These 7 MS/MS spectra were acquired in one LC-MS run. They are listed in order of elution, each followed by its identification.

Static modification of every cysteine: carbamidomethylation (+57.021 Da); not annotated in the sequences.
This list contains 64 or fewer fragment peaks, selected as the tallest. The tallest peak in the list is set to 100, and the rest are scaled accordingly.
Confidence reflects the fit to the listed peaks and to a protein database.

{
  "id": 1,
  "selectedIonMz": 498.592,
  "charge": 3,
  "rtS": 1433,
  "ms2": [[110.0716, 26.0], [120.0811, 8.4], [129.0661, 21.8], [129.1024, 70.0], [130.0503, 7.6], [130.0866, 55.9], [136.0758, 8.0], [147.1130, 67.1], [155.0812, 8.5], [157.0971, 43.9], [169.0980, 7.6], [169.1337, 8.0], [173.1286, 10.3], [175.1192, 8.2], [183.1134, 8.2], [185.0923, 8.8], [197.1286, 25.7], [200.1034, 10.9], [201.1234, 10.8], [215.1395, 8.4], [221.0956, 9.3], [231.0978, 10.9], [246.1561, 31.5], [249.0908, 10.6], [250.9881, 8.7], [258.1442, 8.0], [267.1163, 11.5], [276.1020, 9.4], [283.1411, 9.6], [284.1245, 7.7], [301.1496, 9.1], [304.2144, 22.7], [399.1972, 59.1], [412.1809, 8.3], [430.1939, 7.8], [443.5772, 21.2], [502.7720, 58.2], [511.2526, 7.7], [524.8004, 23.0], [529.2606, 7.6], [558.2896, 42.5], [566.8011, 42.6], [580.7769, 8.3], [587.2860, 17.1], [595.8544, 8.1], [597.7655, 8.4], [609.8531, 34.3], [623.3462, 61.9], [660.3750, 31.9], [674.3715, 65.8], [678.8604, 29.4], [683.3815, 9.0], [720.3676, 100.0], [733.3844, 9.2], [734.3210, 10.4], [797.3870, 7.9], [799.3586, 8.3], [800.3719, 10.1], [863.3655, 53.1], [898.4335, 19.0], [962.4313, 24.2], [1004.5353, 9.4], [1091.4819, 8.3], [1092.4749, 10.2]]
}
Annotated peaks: 147.1130: y1, 733.3844: y6, 1004.5353: y9, 502.7720: y9 2+, 566.8011: y10 2+, 623.3462: y11 2+, 249.0908: b2, 129.1024: y1-H2O, 130.0866: y1-NH3, 558.2896: y10-NH3 2+, 185.0923: b2-CH4SO, 221.0956: a2
Sequences that fit: {"M[+15.9949]TLQGLTREEATK": "fairly high, 90%"}
Cleavages seen: 5 of 12

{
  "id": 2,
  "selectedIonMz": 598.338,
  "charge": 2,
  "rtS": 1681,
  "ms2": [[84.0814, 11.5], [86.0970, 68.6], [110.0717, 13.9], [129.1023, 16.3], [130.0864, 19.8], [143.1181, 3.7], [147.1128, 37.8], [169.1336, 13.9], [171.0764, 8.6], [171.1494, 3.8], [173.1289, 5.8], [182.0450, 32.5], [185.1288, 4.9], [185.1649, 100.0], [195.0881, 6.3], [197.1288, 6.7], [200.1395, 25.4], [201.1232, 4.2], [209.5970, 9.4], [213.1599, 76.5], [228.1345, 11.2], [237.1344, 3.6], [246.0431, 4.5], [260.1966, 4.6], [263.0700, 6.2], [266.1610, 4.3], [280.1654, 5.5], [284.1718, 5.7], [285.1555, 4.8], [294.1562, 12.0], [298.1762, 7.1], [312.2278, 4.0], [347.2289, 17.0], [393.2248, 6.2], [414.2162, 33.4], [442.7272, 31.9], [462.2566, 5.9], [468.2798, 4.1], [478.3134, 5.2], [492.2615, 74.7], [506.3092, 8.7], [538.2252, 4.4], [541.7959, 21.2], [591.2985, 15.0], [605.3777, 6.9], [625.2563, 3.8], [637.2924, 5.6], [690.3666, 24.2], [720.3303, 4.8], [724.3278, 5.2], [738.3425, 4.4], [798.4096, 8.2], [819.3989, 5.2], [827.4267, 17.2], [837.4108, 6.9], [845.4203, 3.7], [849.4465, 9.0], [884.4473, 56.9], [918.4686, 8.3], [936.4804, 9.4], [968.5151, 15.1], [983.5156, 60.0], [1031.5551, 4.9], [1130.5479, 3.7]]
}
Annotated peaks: 147.1128: y1, 260.1966: y2, 347.2289: y3, 462.2566: y4, 591.2985: y5, 690.3666: y6, 827.4267: y7, 414.2162: y7 2+, 884.4473: y8, 442.7272: y8 2+, 983.5156: y9, 492.2615: y9 2+, 541.7959: y10 2+, 213.1599: b2, 312.2278: b3, 506.3092: b5, 605.3777: b6, 849.4465: b8, 936.4804: b9, 129.1023: y1-H2O, 130.0864: y1-NH3, 918.4686: b9-H2O, 1031.5551: b10-H2O, 185.1649: a2, 478.3134: a5, 173.1289: internal SI-CO, 195.0881: internal GH, 201.1232: internal SI, 237.1344: internal HV, 294.1562: internal VGH, 393.2248: internal VVGH, 84.0814: imm K-NH3, 86.0970: imm L/I, 110.0717: imm H
Sequences that fit: {"LVVGHVEDSIK": "high, 99%"}
Cleavages seen: 10 of 10

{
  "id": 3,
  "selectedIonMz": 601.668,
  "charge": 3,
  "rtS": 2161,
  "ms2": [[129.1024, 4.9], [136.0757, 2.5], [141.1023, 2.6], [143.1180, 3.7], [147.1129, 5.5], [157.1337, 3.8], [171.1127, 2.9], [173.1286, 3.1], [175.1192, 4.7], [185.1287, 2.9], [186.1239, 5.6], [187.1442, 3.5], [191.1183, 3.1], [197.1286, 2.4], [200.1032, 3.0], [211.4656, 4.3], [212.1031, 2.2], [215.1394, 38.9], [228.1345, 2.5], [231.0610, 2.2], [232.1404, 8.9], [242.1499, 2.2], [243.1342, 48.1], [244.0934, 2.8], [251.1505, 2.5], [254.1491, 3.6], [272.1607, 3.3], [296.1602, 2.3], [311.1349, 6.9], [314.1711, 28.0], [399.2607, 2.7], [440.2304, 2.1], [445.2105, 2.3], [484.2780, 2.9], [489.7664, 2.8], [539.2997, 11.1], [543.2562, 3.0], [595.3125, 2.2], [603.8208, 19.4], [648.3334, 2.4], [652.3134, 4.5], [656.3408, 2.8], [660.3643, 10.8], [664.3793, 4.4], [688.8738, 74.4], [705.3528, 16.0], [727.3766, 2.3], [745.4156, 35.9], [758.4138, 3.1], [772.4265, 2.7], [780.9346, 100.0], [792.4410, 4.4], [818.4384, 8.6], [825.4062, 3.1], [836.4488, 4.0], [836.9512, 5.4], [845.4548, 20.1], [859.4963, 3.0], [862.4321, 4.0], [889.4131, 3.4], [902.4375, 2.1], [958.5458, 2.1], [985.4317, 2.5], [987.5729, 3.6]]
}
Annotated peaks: 175.1192: y1, 232.1404: y2, 652.3134: y6, 440.2304: y8 2+, 489.7664: y9 2+, 539.2997: y10 2+, 603.8208: y11 2+, 660.3643: y12 2+, 688.8738: y13 2+, 745.4156: y14 2+, 780.9346: y15 2+, 845.4548: y16 2+, 243.1342: b2, 314.1711: b3, 484.2780: b5, 862.4321: y8-NH3, 595.3125: y11-NH3 2+, 772.4265: y15-NH3 2+, 836.4488: y16-H2O 2+, 296.1602: b3-H2O, 215.1394: a2, 143.1180: internal LG-CO, 157.1337: internal AL-CO, 171.1127: internal LG, 185.1287: internal AL, 242.1499: internal ALG, 836.9512: y16-H2O 2+ isotope
Sequences that fit: {"LEALGLEVVARPGHEGR": "high, 99%"}
Cleavages seen: 12 of 16

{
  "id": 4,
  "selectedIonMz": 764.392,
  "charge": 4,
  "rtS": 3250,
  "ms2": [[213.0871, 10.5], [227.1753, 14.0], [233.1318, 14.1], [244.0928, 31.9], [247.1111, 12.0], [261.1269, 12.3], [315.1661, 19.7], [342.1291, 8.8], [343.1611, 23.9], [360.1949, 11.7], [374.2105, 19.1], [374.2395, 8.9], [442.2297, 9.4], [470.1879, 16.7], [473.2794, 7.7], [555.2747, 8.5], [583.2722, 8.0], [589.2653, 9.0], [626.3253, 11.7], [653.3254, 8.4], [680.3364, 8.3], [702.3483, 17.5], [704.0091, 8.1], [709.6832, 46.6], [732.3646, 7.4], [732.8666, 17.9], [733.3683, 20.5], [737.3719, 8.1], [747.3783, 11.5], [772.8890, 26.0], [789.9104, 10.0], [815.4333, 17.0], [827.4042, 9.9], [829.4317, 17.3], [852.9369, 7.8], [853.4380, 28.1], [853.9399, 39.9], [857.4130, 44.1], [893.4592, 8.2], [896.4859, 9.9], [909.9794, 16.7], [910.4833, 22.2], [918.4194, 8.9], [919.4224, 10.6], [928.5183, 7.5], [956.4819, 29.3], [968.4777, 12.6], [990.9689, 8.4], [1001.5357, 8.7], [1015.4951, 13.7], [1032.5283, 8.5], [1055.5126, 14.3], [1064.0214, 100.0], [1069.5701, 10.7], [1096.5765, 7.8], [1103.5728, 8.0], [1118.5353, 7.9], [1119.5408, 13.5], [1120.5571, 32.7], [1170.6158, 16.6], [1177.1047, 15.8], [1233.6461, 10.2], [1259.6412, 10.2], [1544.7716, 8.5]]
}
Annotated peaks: 374.2395: y3, 626.3253: y5, 968.4777: y8, 1096.5765: y9, 1259.6412: y10, 737.3719: y12 2+, 1544.7716: y13, 772.8890: y13 2+, 829.4317: y14 2+, 893.4592: y15 2+, 1015.4951: y17 2+, 1064.0214: y18 2+, 709.6832: y18 3+, 1120.5571: y19 2+, 747.3783: y19 3+, 1177.1047: y20 2+, 1233.6461: y21 2+, 244.0928: b3, 343.1611: b4, 442.2297: b5, 589.2653: b6, 702.3483: b7, 815.4333: b8, 928.5183: b9, 1055.5126: y18-NH3 2+, 315.1661: a4, 213.0871: internal PD, 227.1753: internal IL, 233.1318: internal M[+15.9949]I-CO, 247.1111: internal VM[+15.9949], 261.1269: internal M[+15.9949]I, 342.1291: internal PDE, 360.1949: internal VM[+15.9949]I, 374.2105: internal M[+15.9949]IL, 470.1879: internal PDEQ, 473.2794: internal VM[+15.9949]IL, 583.2722: internal PDEQI
Sequences that fit: {"GADVVM[+15.9949]ILLPDEQIADVYKNEVHDNIK": "high, 99%"}
Cleavages seen: 17 of 26
Likely interfering peptide: GDSVTLVGFGSFSAGK [z=2] - 653.3254: y7, 857.4130: y9, 956.4819: y10, 1069.5701: y11, 1170.6158: y12

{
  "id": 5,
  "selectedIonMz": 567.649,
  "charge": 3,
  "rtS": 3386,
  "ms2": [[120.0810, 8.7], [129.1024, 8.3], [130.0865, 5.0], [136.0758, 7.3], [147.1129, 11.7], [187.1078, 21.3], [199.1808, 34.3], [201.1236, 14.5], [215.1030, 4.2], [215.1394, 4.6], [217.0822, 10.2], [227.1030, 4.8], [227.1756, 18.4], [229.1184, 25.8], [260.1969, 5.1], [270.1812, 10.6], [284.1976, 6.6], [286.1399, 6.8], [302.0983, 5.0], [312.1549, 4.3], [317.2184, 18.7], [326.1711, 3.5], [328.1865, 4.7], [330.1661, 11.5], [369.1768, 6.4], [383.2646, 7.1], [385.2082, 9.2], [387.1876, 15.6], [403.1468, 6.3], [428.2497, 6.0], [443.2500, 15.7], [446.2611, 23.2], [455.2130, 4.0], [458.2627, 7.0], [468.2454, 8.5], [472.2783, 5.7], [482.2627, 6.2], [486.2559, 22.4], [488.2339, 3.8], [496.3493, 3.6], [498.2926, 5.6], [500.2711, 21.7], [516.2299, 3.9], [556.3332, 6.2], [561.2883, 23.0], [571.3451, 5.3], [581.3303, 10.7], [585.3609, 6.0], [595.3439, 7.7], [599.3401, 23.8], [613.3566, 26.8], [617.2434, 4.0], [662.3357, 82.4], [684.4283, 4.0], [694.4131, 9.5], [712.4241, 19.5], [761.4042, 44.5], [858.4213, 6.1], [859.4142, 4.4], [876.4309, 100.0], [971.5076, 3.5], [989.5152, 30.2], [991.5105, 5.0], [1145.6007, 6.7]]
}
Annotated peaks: 147.1129: y1, 260.1969: y2, 317.2184: y3, 446.2611: y4, 561.2883: y5, 662.3357: y6, 761.4042: y7, 876.4309: y8, 989.5152: y9, 1145.6007: y11, 227.1756: b2, 443.2500: b4, 556.3332: b5, 613.3566: b6, 712.4241: b7, 129.1024: y1-H2O, 130.0865: y1-NH3, 428.2497: y4-H2O, 858.4213: y8-H2O, 971.5076: y9-H2O, 486.2559: y9-H2O 2+, 595.3439: b6-H2O, 694.4131: b7-H2O, 199.1808: a2, 585.3609: a6, 684.4283: a7, 187.1078: internal DV-CO, 201.1236: internal VT, 215.1030: internal DV, 215.1394: internal IT, 217.0822: internal TD, 229.1184: internal DL, 270.1812: internal LGV, 286.1399: internal DLG, 302.0983: internal DEG, 312.1549: internal ITD-H2O, 328.1865: internal VID, 330.1661: internal ITD, 383.2646: internal LGVI, 385.2082: internal DLGV, 387.1876: internal TDLG, 403.1468: internal TDEG
Sequences that fit: {"IITDLGVIDVTDEGLK": "high, 99%"}
Cleavages seen: 13 of 15

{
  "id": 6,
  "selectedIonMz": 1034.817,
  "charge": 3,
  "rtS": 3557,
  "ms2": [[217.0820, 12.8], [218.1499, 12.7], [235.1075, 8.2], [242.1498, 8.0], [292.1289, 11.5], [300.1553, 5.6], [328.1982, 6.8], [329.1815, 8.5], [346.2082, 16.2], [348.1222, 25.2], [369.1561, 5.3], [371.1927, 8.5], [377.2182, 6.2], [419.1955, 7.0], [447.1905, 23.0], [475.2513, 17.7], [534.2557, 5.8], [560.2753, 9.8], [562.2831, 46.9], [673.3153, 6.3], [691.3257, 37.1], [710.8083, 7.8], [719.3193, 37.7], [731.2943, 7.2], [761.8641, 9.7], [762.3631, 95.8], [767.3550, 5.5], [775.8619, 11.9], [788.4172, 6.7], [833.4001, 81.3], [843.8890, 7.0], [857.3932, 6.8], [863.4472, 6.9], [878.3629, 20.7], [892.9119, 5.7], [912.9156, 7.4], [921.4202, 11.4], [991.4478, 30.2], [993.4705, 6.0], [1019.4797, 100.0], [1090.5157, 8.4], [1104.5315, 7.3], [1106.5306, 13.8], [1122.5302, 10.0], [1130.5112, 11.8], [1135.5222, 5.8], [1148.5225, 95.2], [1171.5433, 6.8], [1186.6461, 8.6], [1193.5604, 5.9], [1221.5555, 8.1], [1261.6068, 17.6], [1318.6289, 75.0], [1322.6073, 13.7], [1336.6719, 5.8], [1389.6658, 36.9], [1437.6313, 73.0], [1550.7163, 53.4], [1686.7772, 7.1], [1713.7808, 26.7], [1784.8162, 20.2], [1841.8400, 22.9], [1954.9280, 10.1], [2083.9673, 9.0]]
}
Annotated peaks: 218.1499: y2, 346.2082: y3, 475.2513: y4, 562.2831: y5, 691.3257: y6, 762.3631: y7, 833.4001: y8, 1019.4797: y9, 1148.5225: y10, 1261.6068: y11, 1318.6289: y12, 1389.6658: y13, 217.0820: b2, 348.1222: b3, 447.1905: b4, 560.2753: b5, 863.4472: b7, 1106.5306: b9, 1193.5604: b10, 1322.6073: b11, 1437.6313: b12, 719.3193: b12 2+, 1550.7163: b13, 775.8619: b13 2+, 1713.7808: b14, 857.3932: b14 2+, 1784.8162: b15, 892.9119: b15 2+, 1841.8400: b16, 921.4202: b16 2+, 1954.9280: b17, 2083.9673: b18, 1135.5222: b19 2+, 328.1982: y3-H2O, 329.1815: y3-NH3, 673.3153: y6-H2O, 1130.5112: y10-H2O, 710.8083: b12-NH3 2+, 767.3550: b13-NH3 2+, 912.9156: b16-NH3 2+, 419.1955: a4, 235.1075: internal YA, 242.1498: internal AGI, 292.1289: internal YAG, 300.1553: internal GIE, 371.1927: internal AGIE
Sequences that fit: {"TDMVIFRENSEDIYAGIEWAAESEQAK": "high, 99%"}
Cleavages seen: 22 of 26

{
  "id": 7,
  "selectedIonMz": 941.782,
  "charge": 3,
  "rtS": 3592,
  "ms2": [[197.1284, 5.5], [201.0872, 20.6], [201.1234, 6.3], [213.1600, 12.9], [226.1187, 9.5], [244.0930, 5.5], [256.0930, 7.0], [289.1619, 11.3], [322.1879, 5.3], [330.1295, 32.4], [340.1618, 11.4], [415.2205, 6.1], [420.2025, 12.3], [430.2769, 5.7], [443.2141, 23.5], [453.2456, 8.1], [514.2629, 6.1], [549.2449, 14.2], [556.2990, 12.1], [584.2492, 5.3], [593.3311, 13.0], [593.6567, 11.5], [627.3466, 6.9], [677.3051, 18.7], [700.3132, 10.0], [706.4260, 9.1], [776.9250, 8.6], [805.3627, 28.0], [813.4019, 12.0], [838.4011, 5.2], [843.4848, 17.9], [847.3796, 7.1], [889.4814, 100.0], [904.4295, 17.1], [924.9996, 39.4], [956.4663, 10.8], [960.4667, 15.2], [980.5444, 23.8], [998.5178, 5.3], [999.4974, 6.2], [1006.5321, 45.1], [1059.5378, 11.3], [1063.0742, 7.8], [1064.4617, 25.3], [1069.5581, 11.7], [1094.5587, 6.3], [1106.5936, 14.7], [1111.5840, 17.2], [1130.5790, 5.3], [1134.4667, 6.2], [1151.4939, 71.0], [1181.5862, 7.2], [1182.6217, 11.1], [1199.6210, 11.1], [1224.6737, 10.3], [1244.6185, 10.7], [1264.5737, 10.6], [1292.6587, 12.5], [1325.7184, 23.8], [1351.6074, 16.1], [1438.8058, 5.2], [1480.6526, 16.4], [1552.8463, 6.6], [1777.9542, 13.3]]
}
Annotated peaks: 289.1619: y2, 420.2025: y3, 549.2449: y4, 677.3051: y5, 805.3627: y6, 904.4295: y7, 1064.4617: y8, 1151.4939: y9, 1264.5737: y10, 1351.6074: y11, 1480.6526: y12, 847.3796: y15 2+, 213.1600: b2, 700.3132: b7, 813.4019: b8, 960.4667: b9, 1059.5378: b10, 1130.5790: b11, 1244.6185: b13, 1134.4667: y9-NH3
Sequences that fit: {"VIADEGDIFVAGGVESISCVQQEMNR": "high, 99%"}
Cleavages seen: 18 of 25

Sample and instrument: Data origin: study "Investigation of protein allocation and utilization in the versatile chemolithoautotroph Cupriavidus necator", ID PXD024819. Species: Cupriavidus necator H16. Sample details: strain: H16 (DSM 428); genome: GCA_000009285.2; material: whole cells; setting: chemostat steady state; medium: minimal medium, ammonium limitation (fructose carbon source); dilution rate: 0.25 per hour. Digested with trypsin. Note that the data were acquired on Q Exactive HF with HCD fragmentation.